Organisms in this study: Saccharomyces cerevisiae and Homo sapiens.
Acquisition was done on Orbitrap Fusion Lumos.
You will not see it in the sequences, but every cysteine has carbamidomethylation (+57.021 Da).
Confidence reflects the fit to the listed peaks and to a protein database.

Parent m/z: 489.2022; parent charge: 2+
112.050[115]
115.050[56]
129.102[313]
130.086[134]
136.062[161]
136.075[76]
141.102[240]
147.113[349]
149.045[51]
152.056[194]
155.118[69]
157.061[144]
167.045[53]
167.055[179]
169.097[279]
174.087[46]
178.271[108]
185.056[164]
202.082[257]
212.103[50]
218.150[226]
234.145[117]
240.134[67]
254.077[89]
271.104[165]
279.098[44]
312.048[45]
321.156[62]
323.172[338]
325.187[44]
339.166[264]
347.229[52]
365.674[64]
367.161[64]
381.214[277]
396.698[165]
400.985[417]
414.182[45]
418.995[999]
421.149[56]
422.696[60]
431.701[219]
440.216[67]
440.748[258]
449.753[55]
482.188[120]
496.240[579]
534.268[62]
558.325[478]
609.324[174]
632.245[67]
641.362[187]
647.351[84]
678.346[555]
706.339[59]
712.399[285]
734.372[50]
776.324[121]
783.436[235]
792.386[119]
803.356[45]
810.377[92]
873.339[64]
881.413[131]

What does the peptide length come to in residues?
Residue count: 8.

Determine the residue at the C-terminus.
K = lysine.

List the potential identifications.
SNS[Phospho]IDYAK (very high)

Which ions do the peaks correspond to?
147.113 = y1, 218.150 = y2, 381.214 = y3, 496.240 = y4, 609.324 = y5, 776.324 = y6, 202.082 = b2, 129.102 = y1-H2O, 130.086 = y1-NH3, 678.346 = y6-H3PO4, 792.386 = y7-H3PO4, 873.339 = y7-NH3, 396.698 = y7-H3PO4++, 185.056 = b2-NH3, 271.104 = b3-H3PO4, 174.087 = a2, 440.216 = prec-H3PO4++, 136.075 = immonium Y

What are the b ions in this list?
b2.

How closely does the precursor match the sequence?
The theoretical value, m/z 489.2024, yields a relative error of -0.5 ppm.

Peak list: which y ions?
y1, y2, y3, y4, y5 and y6.

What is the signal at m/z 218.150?
It is y2 at m/z 218.150: the last 2 residues (AK), charge 1+.